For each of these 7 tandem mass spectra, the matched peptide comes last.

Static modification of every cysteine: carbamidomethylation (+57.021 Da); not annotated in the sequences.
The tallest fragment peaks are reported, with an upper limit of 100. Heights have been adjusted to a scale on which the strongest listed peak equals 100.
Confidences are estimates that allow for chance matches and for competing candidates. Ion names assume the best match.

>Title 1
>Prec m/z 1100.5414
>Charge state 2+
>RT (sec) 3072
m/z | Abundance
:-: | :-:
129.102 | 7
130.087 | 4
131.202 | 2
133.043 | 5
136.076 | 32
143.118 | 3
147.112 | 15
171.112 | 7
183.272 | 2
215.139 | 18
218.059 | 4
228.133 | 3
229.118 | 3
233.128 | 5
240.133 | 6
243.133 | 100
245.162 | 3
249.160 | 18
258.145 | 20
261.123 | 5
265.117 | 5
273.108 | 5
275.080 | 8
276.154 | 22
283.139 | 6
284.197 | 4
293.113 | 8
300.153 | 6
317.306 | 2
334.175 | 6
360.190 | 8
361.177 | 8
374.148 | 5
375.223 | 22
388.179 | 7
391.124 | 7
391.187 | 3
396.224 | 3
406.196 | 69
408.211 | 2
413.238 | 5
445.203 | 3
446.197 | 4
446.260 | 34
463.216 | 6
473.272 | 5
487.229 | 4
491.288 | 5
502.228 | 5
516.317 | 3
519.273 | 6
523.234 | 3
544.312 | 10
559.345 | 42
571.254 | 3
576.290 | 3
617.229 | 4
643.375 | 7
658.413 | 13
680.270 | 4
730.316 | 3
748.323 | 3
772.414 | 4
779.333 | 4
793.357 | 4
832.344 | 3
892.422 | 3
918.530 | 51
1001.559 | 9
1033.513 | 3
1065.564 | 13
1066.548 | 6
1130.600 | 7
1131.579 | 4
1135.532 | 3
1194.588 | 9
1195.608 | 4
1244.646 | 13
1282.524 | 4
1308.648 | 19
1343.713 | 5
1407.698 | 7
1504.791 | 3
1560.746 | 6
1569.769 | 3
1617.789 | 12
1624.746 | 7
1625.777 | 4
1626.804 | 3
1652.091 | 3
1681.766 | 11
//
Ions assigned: y1-H2O at 129.102; y1-NH3 at 130.087; imm(C(cam)) at 133.043; imm(Y) at 136.076; int. LG-CO at 143.118; y1 at 147.112; int. LG at 171.112; a2 at 215.139; int. GC at 218.059; int. LGG at 228.133; int. VE at 229.118; int. PY-CO at 233.128; b2 at 243.133; y2-H2O at 258.145; int. PY at 261.123; int. EY-CO at 265.117; int. GGC at 275.080; y2 at 276.154; int. VLA at 284.197; int. EY at 293.113; int. AVE at 300.153; int. YLG at 334.175; int. PYV at 360.190; int. CVN at 374.148; y3 at 375.223; int. NEM[Oxidation] at 391.124; b3 at 406.196; int. LAVE at 413.238; y4 at 446.260; int. EYLG at 463.216; int. PYVL at 473.272; a4 at 491.288; b4 at 519.273; int. PYVLA at 544.312; y5 at 559.345; y6 at 658.413; b7 at 793.357; b8 at 892.422; y8 at 918.530; y9-CH4SO at 1001.559; y9 at 1065.564; y10-CH4SO at 1130.600; y11-CH4SO at 1244.646; y11 at 1308.648; y12-CH4SO at 1343.713; y15-CH4SO at 1617.789
Match: IEYLGGCVNEM[Oxidation]PYVLAVEK
Reliability: 0.99
PTMs: oxidation on M11
Formula: C98H154N22O31S2
Share of listed intensity explained: 76%
Bonds covered: 13 of 18

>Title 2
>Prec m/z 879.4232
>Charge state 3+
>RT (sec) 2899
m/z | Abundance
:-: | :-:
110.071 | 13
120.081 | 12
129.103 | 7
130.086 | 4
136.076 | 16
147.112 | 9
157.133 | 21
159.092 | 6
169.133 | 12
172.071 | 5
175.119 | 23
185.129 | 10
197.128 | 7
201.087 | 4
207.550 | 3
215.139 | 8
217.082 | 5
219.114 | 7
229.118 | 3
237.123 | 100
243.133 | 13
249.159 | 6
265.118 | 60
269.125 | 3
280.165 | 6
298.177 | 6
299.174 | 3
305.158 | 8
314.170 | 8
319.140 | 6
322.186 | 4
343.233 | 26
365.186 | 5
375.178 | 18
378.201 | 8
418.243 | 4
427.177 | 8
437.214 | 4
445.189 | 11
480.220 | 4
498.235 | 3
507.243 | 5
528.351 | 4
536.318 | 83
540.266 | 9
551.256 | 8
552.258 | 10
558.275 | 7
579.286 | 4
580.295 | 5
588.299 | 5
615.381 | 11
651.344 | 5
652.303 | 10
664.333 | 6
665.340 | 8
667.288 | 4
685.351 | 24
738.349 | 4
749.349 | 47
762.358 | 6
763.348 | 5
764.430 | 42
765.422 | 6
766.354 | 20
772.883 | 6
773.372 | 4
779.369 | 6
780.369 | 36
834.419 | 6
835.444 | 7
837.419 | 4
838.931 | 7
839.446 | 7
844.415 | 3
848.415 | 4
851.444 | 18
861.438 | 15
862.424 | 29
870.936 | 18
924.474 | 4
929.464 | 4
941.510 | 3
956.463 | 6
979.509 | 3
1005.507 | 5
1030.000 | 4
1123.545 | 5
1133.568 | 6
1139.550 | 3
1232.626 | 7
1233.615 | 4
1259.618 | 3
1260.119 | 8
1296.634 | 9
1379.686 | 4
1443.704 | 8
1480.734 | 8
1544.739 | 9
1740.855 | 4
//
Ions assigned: imm(F) at 120.081; y1-H2O at 129.103; y1-NH3 at 130.086; imm(Y) at 136.076; y1 at 147.112; a2 at 237.123; b2 at 265.118; int. GNP at 269.125; int. PVT-H2O at 280.165; int. PVT at 298.177; int. IEA at 314.170; int. FGN at 319.140; y3 at 343.233; b3 at 378.201; b4 at 507.243; y5 at 528.351; y10-H2O 2+ at 558.275; y6 at 615.381; y13 2+ at 772.883; y15-CH4SO 2+ at 838.931; y15-NH3 2+ at 862.424; y15 2+ at 870.936; y17 2+ at 956.463; y9 at 1005.507; y18 2+ at 1030.000; y10 at 1133.568; y11-CH4SO at 1232.626; y22-NH3 2+ at 1259.618; y22-NH3 2+ M+1 at 1260.119; y11 at 1296.634; y12-CH4SO at 1379.686; y12 at 1443.704; y13-CH4SO at 1480.734; y13 at 1544.739; y15 at 1740.855
Match: TYIEAFGNPVTFYQM[Oxidation]QDSGKPVK
Reliability: 0.90
PTMs: oxidation on M15
Formula: C120H178N28O37S
Share of listed intensity explained: 40%
Bonds covered: 15 of 22

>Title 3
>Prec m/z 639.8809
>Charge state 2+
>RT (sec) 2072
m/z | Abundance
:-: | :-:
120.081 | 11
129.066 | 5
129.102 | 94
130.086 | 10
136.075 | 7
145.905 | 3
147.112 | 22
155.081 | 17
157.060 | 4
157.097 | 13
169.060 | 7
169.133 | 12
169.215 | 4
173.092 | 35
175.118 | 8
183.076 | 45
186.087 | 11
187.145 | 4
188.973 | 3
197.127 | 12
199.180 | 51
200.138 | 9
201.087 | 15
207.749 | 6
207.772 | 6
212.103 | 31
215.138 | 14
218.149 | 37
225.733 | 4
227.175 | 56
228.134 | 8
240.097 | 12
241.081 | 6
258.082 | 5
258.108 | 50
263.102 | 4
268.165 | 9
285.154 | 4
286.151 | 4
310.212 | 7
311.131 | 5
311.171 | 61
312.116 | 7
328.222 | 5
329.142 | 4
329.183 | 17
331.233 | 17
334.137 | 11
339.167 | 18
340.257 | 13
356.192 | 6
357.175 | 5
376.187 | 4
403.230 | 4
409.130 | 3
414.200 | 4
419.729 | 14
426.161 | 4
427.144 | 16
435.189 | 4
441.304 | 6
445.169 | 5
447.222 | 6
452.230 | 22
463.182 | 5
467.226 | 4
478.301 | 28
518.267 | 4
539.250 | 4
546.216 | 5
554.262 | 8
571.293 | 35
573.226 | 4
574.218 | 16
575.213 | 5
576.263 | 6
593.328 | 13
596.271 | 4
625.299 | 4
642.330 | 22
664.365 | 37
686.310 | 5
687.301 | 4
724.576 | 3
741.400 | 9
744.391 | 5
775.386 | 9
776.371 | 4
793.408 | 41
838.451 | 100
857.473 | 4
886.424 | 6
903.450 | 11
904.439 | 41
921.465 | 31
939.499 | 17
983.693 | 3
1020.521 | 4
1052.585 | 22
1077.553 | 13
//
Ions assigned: y1 at 175.118; a2 at 199.180; b2 at 227.175; int. PVA at 268.165; y2-NH3 at 286.151; int. ILT-H2O at 310.212; int. ILT at 328.222; b3 at 340.257; y8 2+ at 419.729; b4 at 441.304; y5-NH3 at 554.262; y5 at 571.293; y6-NH3 at 625.299; y6 at 642.330; y7 at 741.400; y8 at 838.451; y9 at 939.499; y10 at 1052.585
Match: IILTPVAPGNQR
Reliability: 0.99
PTMs: none
Formula: C57H99N17O16
Share of listed intensity explained: 27%
Bonds covered: 7 of 11
From protein: L-type lectin-like domain-containing protein (BJF96_g3183, A0A2J8FIW8)
Residues: 63-74
Taxon: Verticillium dahliae

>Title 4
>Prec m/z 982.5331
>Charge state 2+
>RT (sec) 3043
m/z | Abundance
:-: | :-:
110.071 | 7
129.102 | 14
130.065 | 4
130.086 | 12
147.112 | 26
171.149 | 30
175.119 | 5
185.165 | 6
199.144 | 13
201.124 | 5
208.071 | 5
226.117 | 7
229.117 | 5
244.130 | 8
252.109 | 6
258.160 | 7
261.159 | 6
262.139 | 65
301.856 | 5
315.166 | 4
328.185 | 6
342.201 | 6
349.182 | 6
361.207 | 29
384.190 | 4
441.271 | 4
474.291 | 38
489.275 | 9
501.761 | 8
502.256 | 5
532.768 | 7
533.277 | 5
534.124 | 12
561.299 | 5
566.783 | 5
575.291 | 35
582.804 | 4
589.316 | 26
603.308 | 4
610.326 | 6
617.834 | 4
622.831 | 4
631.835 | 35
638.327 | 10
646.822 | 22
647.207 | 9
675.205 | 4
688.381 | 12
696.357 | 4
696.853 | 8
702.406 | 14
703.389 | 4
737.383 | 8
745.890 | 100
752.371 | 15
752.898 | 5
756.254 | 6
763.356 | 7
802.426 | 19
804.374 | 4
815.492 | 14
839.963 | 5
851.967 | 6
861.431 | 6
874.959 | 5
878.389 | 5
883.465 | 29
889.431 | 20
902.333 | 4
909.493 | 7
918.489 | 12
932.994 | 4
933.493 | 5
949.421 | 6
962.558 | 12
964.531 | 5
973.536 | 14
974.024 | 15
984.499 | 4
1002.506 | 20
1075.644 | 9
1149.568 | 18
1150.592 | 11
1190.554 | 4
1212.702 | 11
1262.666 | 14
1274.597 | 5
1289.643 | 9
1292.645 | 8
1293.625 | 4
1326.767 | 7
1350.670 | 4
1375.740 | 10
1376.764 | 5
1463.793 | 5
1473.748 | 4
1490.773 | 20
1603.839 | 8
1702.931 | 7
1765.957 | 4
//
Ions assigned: imm(H) at 110.071; y1-H2O at 129.102; y1-NH3 at 130.086; y1 at 147.112; a2 at 171.149; b2 at 199.144; int. LD-CO at 201.124; int. LD at 229.117; y2-H2O at 244.130; int. HN at 252.109; int. LF at 261.159; y2 at 262.139; int. DLV at 328.185; int. LLD at 342.201; y3 at 361.207; int. LDLV at 441.271; y4 at 474.291; b10 2+ at 501.761; int. HNHL at 502.256; b11-NH3 2+ at 566.783; b11 2+ at 575.291; y5 at 589.316; a7 at 610.326; b12-H2O 2+ at 622.831; b12 2+ at 631.835; b7 at 638.327; b13 2+ at 688.381; y6 at 702.406; b14-NH3 2+ at 737.383; b14 2+ at 745.890; b8 at 752.371; b15 2+ at 802.426; y7 at 815.492; y15 2+ at 839.963; b16 2+ at 851.967; a9 at 861.431; y16-NH3 2+ at 874.959; y16 2+ at 883.465; b9 at 889.431; b17 2+ at 909.493; y17 2+ at 932.994; y17 2+ M+1 at 933.493; y8 at 962.558; precursor-H2O 2+ at 973.536; precursor-NH3 2+ at 974.024; b10-H2O at 984.499; b10 at 1002.506; y9 at 1075.644; b11 at 1149.568; y10 at 1212.702; b12 at 1262.666; y11 at 1326.767; b13 at 1375.740; y12 at 1463.793; b14-NH3 at 1473.748; b14 at 1490.773; b15 at 1603.839; b16 at 1702.931; y16 at 1765.957
Match: VVSGGTHNHLFLLDLVDK
Reliability: 0.99
PTMs: none
Formula: C89H142N24O26
Share of listed intensity explained: 77%
Bonds covered: 15 of 17

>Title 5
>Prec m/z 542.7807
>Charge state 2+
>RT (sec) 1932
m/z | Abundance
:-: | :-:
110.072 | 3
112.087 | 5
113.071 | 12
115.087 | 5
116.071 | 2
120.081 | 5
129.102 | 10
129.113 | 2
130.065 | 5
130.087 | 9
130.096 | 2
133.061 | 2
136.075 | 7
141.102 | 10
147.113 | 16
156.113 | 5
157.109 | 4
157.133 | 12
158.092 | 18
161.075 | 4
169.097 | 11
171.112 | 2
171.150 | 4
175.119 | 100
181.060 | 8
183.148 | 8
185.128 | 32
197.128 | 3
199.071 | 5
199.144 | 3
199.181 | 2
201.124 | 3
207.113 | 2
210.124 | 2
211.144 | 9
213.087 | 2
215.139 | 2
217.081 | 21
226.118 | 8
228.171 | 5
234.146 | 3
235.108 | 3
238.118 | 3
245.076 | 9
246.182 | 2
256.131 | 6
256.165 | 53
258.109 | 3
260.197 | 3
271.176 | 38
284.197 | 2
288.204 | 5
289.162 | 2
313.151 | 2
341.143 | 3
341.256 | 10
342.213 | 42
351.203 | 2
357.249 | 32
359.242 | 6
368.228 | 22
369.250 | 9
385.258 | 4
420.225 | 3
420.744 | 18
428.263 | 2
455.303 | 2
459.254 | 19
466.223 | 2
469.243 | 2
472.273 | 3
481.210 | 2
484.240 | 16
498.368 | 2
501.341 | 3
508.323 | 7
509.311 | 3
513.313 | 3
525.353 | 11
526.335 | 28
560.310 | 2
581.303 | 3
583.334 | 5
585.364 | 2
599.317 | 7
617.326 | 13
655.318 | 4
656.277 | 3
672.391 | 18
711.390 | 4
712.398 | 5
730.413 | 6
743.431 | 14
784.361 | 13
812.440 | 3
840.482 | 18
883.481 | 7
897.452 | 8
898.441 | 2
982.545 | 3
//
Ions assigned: y1-H2O at 129.102; y1-NH3 at 130.087; y1 at 147.113; a2 at 217.081; b2 at 245.076; y2 at 260.197; y3 at 357.249; y8 2+ at 420.744; y4 at 472.273; y5 at 585.364; y6 at 672.391; y7 at 743.431; y8 at 840.482
Match: DEPASLDPIK
Reliability: 0.99
PTMs: none
Formula: C47H77N11O18
Share of listed intensity explained: 19%
Bonds covered: 8 of 9

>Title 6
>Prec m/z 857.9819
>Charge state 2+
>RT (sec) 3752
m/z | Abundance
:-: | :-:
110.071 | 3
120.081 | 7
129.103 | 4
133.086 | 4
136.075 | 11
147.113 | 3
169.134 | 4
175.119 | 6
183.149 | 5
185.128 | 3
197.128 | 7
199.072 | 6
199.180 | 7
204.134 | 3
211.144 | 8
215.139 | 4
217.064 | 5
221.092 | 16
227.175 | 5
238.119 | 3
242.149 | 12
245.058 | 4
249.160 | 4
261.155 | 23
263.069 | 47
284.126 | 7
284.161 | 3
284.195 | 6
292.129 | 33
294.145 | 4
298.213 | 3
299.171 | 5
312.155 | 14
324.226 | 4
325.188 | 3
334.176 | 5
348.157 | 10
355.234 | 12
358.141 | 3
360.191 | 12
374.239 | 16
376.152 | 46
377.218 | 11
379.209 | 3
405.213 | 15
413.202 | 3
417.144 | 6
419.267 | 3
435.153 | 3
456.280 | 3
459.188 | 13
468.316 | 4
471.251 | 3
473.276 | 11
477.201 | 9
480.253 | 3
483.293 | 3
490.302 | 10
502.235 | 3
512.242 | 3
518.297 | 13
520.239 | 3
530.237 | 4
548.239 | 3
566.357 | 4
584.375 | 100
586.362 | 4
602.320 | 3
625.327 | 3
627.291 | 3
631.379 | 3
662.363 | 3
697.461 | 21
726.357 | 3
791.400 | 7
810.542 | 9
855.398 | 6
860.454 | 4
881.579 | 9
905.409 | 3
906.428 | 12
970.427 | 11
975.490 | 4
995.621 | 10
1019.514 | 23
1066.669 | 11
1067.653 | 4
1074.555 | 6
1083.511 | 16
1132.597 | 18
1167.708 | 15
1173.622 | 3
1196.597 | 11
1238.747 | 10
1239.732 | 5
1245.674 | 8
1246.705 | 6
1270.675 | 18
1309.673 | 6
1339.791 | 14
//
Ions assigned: y1-H2O at 129.103; y1 at 147.113; int. LP-CO at 183.149; int. AL at 185.128; int. IT-H2O at 197.128; b2-CH4SO at 199.072; int. LL-CO at 199.180; y2 at 204.134; int. LP at 211.144; int. IT at 215.139; int. LL at 227.175; b2-H2O at 245.058; y3 at 261.155; b2 at 263.069; int. LLG at 284.195; int. ALL at 298.213; int. NAL at 299.171; b3-CH4SO at 312.155; int. LLP at 324.226; a3 at 348.157; b3-H2O at 358.141; y4 at 374.239; b3 at 376.152; b4-CH4SO at 413.202; b4-H2O at 459.188; b4 at 477.201; a5 at 520.239; b5 at 548.239; y6 at 584.375; y7 at 697.461; y8 at 810.542; y9 at 881.579; b9 at 905.409; y10 at 995.621; y11 at 1066.669; y12 at 1167.708; y13 at 1238.747; y14 at 1339.791
Match: M[Oxidation]DITATANALLPLLGGK
Reliability: 0.90
PTMs: oxidation on M1
Formula: C75H131N19O24S
Share of listed intensity explained: 51%
Bonds covered: 14 of 16

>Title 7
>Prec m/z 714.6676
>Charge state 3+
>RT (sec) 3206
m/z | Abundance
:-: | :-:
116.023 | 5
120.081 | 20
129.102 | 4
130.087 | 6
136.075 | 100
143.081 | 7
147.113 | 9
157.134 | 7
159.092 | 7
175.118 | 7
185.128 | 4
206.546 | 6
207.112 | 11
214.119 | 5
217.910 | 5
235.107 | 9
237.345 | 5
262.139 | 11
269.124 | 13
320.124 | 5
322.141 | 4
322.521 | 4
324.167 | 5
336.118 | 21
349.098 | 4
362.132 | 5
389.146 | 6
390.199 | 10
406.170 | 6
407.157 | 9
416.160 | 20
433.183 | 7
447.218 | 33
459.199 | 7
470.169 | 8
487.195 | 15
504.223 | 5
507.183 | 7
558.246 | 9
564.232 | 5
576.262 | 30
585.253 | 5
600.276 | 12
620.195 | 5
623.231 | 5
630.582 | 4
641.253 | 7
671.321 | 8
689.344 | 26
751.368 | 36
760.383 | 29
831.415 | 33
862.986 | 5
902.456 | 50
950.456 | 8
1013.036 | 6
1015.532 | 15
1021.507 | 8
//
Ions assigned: imm(F) at 120.081; y1-H2O at 129.102; y1-NH3 at 130.087; imm(Y) at 136.075; int. AA at 143.081; y1 at 147.113; int. AL-CO at 157.134; int. AL at 185.128; int. YA-CO at 207.112; int. AAA at 214.119; int. YA at 235.107; y2 at 262.139; int. PGN at 269.124; int. YAS at 322.141; b3 at 336.118; b4-H2O at 389.146; y4 at 390.199; b4 at 407.157; int. PGNM[Oxidation] at 416.160; y5 at 447.218; int. PGNM[Oxidation]A at 487.195; y6-H2O at 558.246; y6 at 576.262; int. PGNM[Oxidation]AL at 600.276; b6 at 641.253; y7 at 689.344; y16 2+ at 751.368; y8 at 760.383; y9 at 831.415; y10 at 902.456; y11 at 1015.532
Match: GDYASFPGNM[Oxidation]ALAAAIEGGADK
Reliability: 0.99
PTMs: oxidation on M10
Formula: C92H140N24O33S
Share of listed intensity explained: 79%
Bonds covered: 13 of 21

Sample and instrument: The proteins had been digested by trypsin. Fragmentation: HCD; instrument: Q Exactive.